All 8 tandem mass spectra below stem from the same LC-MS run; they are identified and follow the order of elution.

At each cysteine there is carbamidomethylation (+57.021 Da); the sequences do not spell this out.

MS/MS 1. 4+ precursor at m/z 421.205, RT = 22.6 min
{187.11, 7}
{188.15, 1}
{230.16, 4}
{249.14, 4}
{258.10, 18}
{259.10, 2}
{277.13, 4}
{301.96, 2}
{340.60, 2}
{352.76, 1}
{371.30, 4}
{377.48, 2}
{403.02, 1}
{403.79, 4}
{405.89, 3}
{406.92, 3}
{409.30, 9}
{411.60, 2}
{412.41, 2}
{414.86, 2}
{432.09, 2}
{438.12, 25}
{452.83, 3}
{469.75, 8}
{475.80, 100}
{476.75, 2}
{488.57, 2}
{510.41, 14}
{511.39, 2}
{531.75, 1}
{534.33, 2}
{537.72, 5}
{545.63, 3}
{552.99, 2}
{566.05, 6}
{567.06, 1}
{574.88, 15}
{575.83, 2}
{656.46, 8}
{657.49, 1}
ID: AWLYEDSIHPHADK
Confidence: confident
Assignments: 230.16 is a2, 258.10 is b2, 371.30 is b3, 409.30 is y7^2, 438.12 is y11^3, 452.83 is y8^2, 469.75 is y12-H2O^3, 475.80 is y12^3, 510.41 is y9^2, 574.88 is y10^2, 656.46 is y11^2

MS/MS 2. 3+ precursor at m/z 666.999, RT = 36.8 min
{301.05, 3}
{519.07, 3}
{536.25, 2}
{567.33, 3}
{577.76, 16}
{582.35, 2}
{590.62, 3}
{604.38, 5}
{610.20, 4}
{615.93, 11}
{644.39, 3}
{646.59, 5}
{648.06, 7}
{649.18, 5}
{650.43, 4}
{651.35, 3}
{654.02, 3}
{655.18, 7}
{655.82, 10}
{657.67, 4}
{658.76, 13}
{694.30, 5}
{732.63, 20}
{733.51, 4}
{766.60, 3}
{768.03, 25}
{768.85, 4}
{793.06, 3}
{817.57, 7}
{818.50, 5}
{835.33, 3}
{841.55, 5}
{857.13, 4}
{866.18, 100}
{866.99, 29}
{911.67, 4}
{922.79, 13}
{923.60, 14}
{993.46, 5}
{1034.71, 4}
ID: GPNPVAGDTAFHYFGHALK
Confidence: probable
Assignments: 536.25 is b6, 577.76 is y16^3, 615.93 is y17^3, 646.59 is y11^2, 732.63 is y13^2, 766.60 is b15^2, 768.03 is y14^2, 866.18 is y16^2, 922.79 is y17^2

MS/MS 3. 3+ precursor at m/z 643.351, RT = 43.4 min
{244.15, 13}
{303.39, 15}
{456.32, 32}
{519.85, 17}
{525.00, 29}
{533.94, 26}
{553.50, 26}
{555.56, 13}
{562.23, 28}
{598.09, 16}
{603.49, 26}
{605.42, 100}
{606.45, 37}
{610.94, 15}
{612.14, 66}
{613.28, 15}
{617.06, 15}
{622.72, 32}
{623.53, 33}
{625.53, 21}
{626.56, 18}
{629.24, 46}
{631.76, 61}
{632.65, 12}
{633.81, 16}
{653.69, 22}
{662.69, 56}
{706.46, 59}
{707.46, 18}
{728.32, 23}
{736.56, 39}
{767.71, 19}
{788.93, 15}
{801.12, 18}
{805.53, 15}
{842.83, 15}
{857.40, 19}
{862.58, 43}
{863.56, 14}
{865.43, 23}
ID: WTSVHVLSGVGVTPVAYR
Confidence: probable
Assignments: 303.39 is y5^2, 525.00 is b10-H2O^2, 533.94 is b10^2, 553.50 is y11^2 or b11-H2O^2, 562.23 is b11^2, 605.42 is y5, 606.45 is y5+i, 612.14 is b12^2, 653.69 is b13-H2O^2, 662.69 is b13^2, 706.46 is y6, 707.46 is y6+i, 728.32 is y14^2, 805.53 is y7, 862.58 is y8, 863.56 is y8+i

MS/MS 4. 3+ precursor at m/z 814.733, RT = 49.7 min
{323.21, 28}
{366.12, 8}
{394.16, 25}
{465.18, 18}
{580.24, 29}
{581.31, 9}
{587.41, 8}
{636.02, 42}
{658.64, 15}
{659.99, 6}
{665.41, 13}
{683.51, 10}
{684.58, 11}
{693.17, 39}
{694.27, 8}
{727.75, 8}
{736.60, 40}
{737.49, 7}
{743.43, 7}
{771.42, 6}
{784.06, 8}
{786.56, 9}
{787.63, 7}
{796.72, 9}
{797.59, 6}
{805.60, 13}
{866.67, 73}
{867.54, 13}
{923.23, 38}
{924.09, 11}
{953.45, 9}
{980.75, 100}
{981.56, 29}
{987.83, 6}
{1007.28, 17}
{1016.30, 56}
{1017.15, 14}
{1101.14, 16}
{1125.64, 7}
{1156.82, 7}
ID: EPNAADLLFSNPPPKDDTEIMK
Confidence: probable
Assignments: 323.21 is b3-H2O, 394.16 is b4-H2O, 465.18 is b5-H2O, 580.24 is b6-H2O, 581.31 is b6-H2O+i, 636.02 is y11^2, 693.17 is y12^2, 736.60 is y13^2 or y6, 796.72 is b15^2, 866.67 is y15^2, 923.23 is y16^2, 980.75 is y17^2, 1007.28 is y18-H2O^2, 1016.30 is y18^2

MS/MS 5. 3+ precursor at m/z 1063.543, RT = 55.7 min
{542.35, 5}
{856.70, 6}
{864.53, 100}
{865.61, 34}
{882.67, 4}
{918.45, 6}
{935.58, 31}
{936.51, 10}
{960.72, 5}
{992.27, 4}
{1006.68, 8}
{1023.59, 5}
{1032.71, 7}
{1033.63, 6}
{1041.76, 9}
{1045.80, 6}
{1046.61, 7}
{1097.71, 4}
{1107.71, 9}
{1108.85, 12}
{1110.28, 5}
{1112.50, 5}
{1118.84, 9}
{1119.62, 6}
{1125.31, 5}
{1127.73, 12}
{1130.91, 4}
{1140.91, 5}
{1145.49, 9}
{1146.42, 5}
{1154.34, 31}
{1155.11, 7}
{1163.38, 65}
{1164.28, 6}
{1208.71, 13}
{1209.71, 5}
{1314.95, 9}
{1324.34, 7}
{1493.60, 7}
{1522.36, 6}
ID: GLTTGMPSVLIHGSECVDQVTAAPPQPLGAGK
Confidence: probable
Assignments: 542.35 is y6, 864.53 is y9, 865.61 is y9+i, 935.58 is y10, 936.51 is y10+i, 1006.68 is y11, 1032.71 is b20-H2O^2, 1041.76 is b20^2, 1107.71 is y12, 1118.84 is b22-H2O^2, 1127.73 is b22^2, 1154.34 is b23-H2O^2, 1163.38 is b23^2, 1314.95 is y26^2, 1324.34 is b26^2, 1493.60 is b30^2

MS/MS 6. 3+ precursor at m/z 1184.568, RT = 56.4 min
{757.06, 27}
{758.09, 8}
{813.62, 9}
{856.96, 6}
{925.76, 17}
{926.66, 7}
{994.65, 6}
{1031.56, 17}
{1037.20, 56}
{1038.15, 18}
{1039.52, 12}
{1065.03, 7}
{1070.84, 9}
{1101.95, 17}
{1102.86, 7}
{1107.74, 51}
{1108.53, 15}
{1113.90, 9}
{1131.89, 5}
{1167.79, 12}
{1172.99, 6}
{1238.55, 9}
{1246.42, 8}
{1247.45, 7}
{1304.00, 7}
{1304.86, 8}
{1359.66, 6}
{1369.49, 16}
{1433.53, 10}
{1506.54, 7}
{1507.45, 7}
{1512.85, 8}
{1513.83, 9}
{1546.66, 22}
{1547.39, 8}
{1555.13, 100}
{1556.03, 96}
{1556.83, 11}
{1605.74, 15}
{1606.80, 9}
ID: VDQTPFEEDQTWLLHSIPVQQLEMHHHEK
Confidence: probable
Assignments: 757.06 is y12^2, 813.62 is y13^2, 856.96 is y14^2, 925.76 is y15^2, 1037.20 is y25^3, 1070.84 is y26^3, 1131.89 is y18^2, 1304.00 is y21^2, 1433.53 is b24^2, 1506.54 is y24^2, 1512.85 is y12, 1513.83 is y12+i, 1555.13 is y25^2, 1605.74 is y26^2

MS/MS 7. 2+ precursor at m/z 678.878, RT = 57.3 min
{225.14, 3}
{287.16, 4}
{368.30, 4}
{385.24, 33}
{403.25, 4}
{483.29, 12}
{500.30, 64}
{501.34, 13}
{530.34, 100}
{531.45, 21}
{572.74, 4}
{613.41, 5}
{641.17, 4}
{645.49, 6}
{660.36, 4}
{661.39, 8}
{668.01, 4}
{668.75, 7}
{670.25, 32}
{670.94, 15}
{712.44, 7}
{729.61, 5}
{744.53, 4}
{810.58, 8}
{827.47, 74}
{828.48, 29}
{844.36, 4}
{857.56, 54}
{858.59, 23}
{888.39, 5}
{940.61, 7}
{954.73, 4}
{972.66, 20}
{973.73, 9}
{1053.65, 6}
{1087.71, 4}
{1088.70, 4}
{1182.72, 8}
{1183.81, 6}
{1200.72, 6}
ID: RLDDLVDLLER
Confidence: confident
Assignments: 287.16 is y2-NH3, 368.30 is b3-NH3, 385.24 is b3, 483.29 is b4-NH3, 500.30 is b4, 501.34 is b4+i, 530.34 is y4, 531.45 is y4+i, 613.41 is b5, 645.49 is y5, 670.25 is p-H2O^2, 712.44 is b6, 744.53 is y6, 810.58 is b7-NH3, 827.47 is b7, 828.48 is b7+i, 857.56 is y7, 858.59 is y7+i, 940.61 is b8, 972.66 is y8, 973.73 is y8+i, 1053.65 is b9, 1087.71 is y9, 1200.72 is y10

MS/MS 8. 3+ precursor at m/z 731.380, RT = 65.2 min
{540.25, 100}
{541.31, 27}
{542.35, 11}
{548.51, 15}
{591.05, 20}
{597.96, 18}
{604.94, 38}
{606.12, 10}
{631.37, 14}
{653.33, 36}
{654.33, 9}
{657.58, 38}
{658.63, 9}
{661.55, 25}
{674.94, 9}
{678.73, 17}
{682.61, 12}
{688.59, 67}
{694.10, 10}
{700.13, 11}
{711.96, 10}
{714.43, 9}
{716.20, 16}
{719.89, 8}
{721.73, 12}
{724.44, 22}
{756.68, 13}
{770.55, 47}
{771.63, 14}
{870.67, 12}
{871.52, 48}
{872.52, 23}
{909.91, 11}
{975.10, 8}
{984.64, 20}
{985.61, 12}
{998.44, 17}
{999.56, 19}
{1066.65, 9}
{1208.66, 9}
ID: LMEHVDLCPLLFAIPHMR
Confidence: probable
Assignments: 540.25 is y4, 541.31 is y4+i, 548.51 is b9^2, 597.96 is y10^2, 604.94 is b10^2, 653.33 is y5, 654.33 is y5+i, 661.55 is b11^2, 724.44 is y6, 770.55 is b13^2, 871.52 is y7, 872.52 is y7+i, 909.91 is y15^2, 984.64 is y8, 985.61 is y8+i, 998.44 is b8, 1208.66 is b10

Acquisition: Taxonomy: Trypanosoma brucei brucei TREU927. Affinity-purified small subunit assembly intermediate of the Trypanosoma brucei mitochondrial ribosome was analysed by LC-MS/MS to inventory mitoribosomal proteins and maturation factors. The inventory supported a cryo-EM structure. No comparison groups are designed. Experimental condition: strain: TREU927; material: affinity-purified mitoribosomal small subunit assembly intermediate. The protease here was trypsin. MS used: LTQ Orbitrap Elite. Fragment masses are of low resolution, good to about 0.5 m/z.